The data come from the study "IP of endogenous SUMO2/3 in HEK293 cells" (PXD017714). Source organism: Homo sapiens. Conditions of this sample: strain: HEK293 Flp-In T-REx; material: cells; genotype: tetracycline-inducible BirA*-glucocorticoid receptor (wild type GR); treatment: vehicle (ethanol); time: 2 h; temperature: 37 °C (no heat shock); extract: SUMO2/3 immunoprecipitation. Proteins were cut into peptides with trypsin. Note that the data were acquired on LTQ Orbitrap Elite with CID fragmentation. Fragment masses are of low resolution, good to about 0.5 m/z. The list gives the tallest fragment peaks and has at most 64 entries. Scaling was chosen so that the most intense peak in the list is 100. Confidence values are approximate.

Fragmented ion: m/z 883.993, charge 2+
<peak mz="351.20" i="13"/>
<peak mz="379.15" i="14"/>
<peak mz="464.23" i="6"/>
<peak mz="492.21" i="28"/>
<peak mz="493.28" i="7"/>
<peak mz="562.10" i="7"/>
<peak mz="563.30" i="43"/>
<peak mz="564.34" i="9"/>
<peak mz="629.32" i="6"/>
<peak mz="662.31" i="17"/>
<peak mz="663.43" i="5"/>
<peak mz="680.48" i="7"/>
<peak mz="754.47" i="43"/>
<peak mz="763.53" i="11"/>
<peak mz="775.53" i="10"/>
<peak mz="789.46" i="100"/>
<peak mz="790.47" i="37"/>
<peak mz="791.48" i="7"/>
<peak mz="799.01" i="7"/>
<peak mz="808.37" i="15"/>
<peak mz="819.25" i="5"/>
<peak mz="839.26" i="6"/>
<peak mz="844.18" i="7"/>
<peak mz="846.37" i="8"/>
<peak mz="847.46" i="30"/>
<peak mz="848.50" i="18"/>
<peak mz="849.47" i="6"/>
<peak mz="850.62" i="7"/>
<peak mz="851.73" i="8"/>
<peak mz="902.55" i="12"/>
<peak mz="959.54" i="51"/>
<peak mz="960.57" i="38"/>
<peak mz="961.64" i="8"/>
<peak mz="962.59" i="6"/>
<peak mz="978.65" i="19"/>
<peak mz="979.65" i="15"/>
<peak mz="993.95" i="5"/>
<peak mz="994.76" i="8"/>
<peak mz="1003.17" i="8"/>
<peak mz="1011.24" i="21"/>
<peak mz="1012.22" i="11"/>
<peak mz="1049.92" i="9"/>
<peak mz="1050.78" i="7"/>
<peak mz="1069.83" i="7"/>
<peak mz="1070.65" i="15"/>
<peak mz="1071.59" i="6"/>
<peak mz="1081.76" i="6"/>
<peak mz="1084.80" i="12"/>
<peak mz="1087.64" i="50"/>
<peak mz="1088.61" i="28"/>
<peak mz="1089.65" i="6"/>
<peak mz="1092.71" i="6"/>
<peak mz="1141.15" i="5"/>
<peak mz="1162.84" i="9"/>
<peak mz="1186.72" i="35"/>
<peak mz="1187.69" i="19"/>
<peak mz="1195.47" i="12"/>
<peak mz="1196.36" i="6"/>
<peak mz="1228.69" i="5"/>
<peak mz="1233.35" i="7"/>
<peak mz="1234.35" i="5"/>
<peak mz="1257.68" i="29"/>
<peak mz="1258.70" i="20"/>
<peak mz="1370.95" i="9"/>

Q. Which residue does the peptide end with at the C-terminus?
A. Arginine [R].

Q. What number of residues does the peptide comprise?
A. Residues: 17.

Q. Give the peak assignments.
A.
* 379.15 = b4-H2O
* 492.21 = b5-H2O
* 563.30 = y5 or b6-H2O
* 629.32 = y12²⁺
* 662.31 = b7-H2O
* 680.48 = b7
* 789.46 = y7
* 790.47 = y7 iso1
* 808.37 = b8
* 847.46 = b9-H2O
* 902.55 = y8
* 959.54 = y9
* 960.57 = y9 iso1
* 978.65 = b10
* 979.65 = b10 iso1
* 1070.65 = y10-NH3
* 1071.59 = y10-NH3 iso1
* 1087.64 = y10
* 1088.61 = y10 iso1
* 1186.72 = y11
* 1257.68 = y12
* 1258.70 = y12 iso1
* 1370.95 = y13

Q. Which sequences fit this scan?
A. EPGLLAVQGLPEGLAFR (0.99)

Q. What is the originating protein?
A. General transcription factor II-I repeat domain-containing protein 1 (GTF2IRD1, Q9UHL9), residues 160 to 176.

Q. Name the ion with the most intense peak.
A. m/z 789.46 is assigned as y7, that is, the last 7 residues (PEGLAFR), charge 1+.

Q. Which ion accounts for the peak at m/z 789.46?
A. The peak at m/z 789.46 belongs to y7, i.e. the last 7 residues (PEGLAFR), charge 1+.

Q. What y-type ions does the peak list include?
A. y7, y8, y9, y10, y11, y12 and y13.